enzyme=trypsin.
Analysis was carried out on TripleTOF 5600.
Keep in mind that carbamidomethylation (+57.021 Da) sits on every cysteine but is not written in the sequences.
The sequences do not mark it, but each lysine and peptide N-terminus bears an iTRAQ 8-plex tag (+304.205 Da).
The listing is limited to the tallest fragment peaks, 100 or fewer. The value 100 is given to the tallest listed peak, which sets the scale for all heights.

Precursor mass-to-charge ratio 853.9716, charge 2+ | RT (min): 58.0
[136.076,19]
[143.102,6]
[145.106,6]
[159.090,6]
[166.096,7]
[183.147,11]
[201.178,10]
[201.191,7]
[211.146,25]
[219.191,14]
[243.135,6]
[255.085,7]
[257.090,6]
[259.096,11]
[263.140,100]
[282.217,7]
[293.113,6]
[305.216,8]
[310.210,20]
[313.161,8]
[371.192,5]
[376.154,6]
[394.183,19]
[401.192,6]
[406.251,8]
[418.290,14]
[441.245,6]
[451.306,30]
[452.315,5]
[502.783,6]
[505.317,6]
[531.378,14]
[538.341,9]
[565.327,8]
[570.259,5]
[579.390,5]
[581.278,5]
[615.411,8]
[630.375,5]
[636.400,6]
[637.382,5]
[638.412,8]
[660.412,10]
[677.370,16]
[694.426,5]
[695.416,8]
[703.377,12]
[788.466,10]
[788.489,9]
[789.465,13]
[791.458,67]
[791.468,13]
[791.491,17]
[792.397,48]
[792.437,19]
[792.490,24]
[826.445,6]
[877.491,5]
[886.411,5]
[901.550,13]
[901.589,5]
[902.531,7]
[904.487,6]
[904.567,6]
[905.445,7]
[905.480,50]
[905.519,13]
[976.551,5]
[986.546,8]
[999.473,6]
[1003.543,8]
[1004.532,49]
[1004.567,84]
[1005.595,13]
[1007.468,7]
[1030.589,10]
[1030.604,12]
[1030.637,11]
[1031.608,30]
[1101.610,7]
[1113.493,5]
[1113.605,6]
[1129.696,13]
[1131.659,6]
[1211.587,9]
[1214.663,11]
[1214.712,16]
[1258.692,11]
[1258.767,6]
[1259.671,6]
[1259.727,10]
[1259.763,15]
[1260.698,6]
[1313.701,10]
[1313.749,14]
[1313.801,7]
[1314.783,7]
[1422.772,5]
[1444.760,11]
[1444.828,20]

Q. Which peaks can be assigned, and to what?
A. y2 +PF 263.140, y3 +M 394.183, y6 +PLV 703.377, b4 677.370, b5 +D 792.397, b6 +I 905.480, b7 +V 1004.567, b8 +P 1101.610, b9 +L 1214.712, b10 +V 1313.749, b11 +M 1444.828, b7-H2O 986.546, a6 877.491, int. IVP 310.210

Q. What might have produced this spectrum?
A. TVGDDIVPLVMPF, near certain, 99%

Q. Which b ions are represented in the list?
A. b4, b5, b6, b7, b8, b9, b10 and b11.

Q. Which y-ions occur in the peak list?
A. y2, y3 and y6.

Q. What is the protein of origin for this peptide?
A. Importin N-terminal domain-containing protein (Ahy_B03g064605, A0A444ZZX6), residues 441 to 453; it is shared, with other genes numbering 3.